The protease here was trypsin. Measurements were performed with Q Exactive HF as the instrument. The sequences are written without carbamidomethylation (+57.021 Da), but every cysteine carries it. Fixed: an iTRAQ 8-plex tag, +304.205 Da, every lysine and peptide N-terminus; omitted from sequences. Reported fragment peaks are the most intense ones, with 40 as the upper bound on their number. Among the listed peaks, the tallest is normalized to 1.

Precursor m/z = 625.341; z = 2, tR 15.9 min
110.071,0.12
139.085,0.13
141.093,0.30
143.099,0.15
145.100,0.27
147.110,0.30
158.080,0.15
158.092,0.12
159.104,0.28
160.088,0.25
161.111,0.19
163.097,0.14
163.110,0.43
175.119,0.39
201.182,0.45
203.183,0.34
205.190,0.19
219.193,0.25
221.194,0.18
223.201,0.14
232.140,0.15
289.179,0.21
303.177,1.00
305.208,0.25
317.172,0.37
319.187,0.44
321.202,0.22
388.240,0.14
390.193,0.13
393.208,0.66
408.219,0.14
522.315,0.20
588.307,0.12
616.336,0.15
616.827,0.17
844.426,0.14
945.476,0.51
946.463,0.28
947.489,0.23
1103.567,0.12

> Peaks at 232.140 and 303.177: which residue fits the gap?
Gap: 71.037 | Match: alanine (A) | Residue mass: 71.037

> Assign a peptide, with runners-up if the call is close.
TQQAVDAGR
Posterior probability: 99%
Lower-ranked matches: none

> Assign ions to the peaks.
158.092 (y1-NH3), 175.119 (y1), 232.140 (y2), 303.177 (y3), 588.307 (y6), 616.336 (prec-H2O²⁺), 616.827 (prec-NH3²⁺), 844.426 (y8)

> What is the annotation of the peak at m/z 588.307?
m/z 588.307 represents y6, namely the last 6 residues (AVDAGR), charge 1+.

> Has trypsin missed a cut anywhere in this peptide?
None.

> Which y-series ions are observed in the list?
y1, y2, y3, y6 and y8.

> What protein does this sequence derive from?
Carboxypeptidase (C7M84_002022, A0A423TS39), residues 126 to 134.